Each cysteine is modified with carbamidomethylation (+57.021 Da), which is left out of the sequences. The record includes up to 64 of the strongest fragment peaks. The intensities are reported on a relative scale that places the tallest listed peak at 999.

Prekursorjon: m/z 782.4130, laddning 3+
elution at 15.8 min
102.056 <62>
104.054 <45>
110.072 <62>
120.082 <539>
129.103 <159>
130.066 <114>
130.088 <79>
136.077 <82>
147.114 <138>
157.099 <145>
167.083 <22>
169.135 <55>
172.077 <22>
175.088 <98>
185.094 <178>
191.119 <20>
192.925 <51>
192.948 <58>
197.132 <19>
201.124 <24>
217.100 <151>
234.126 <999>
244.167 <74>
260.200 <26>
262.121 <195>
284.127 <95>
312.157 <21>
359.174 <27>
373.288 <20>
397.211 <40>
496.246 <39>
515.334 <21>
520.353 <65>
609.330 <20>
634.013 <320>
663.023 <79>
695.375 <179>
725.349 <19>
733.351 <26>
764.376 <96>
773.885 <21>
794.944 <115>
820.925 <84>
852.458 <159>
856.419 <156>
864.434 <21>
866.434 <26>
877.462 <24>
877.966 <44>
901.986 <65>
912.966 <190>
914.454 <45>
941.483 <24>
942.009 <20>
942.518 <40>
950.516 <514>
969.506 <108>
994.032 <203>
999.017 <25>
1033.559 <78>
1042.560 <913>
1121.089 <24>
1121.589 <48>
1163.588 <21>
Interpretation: NFPSPVDAAFRQGHN(deam)SVFLIK
ID confidence: medium
Also possible: NFPSPVDAAFRQ(deam)GHNSVFLIK - very low
These differ only in where the modification sits.
Protein: Hemopexin (HPX, P02790) | Residues: 92-112 | Protein's organism: Homo sapiens | Measured neutral mass: 2344.217 Da
Labelled peaks (best match):
102.056 <62> "n/a"
104.054 <45> "n/a"
110.072 <62> "immonium H"
120.082 <539> "immonium F"
129.103 <159> "y1-H2O"
130.066 <114> "n/a"
130.088 <79> "y1-NH3"
136.077 <82> "n/a"
147.114 <138> "y1"
157.099 <145> "int PS-CO"
167.083 <22> "int PS-H2O"
169.135 <55> "int PV-CO"
172.077 <22> "n/a"
175.088 <98> "n/a"
185.094 <178> "int PS"
191.119 <20> "n/a"
192.925 <51> "n/a"
192.948 <58> "n/a"
197.132 <19> "int PV"
201.124 <24> "n/a"
217.100 <151> "n/a"
234.126 <999> "a2"
244.167 <74> "n/a"
260.200 <26> "y2"
262.121 <195> "b2"
284.127 <95> "n/a"
312.157 <21> "int PVD"
359.174 <27> "b3"
373.288 <20> "y3"
397.211 <40> "n/a"
496.246 <39> "int PSPVD"
515.334 <21> "n/a"
520.353 <65> "y4"
609.330 <20> "n/a"
634.013 <320> "n/a"
663.023 <79> "y18(3+)"
695.375 <179> "y19(3+)"
725.349 <19> "n/a"
733.351 <26> "n/a"
764.376 <96> "n/a"
773.885 <21> "n/a"
794.944 <115> "y14(2+)"
820.925 <84> "n/a"
852.458 <159> "y15(2+)"
856.419 <156> "n/a"
864.434 <21> "n/a"
866.434 <26> "n/a"
877.462 <24> "n/a"
877.966 <44> "n/a"
901.986 <65> "y16(2+)"
912.966 <190> "n/a"
914.454 <45> "n/a"
941.483 <24> "n/a"
942.009 <20> "y17-NH3(2+)"
942.518 <40> "y17-NH3(2+) 13C"
950.516 <514> "y17(2+)"
969.506 <108> "n/a"
994.032 <203> "y18(2+)"
999.017 <25> "n/a"
1033.559 <78> "y19-H2O(2+)"
1042.560 <913> "y19(2+)"
1121.089 <24> "n/a"
1121.589 <48> "n/a"
1163.588 <21> "n/a"

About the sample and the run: The sample comes from Homo sapiens. The proteins underwent trypsin digestion. Fragment ions were generated by HCD.